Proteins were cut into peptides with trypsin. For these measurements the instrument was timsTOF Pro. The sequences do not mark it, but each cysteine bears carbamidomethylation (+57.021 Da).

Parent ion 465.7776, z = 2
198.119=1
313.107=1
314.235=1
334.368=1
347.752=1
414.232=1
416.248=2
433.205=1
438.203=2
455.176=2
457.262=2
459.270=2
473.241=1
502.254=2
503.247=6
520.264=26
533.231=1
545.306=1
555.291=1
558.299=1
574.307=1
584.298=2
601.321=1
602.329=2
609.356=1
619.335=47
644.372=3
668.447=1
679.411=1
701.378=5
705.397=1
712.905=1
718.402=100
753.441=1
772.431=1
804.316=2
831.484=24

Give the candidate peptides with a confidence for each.
* VLVVNTASK: 0.99

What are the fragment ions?
414.232: int VVNT
416.248: y8^2
457.262: precursor-NH3^2
502.254: y5-H2O
520.264: y5
601.321: y6-H2O
609.356: b6-NH3
619.335: y6
679.411: b7-H2O
701.378: y7-NH3
718.402: y7
831.484: y8

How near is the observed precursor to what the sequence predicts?
theoretical_mz=465.7846; error=-15.0 ppm.

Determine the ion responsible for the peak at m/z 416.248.
Ion: y8^2. m/z: 416.248. Corresponds to the last 8 residues (LVVNTASK), charge 2+.

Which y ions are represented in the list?
y5, y6, y7 and y8.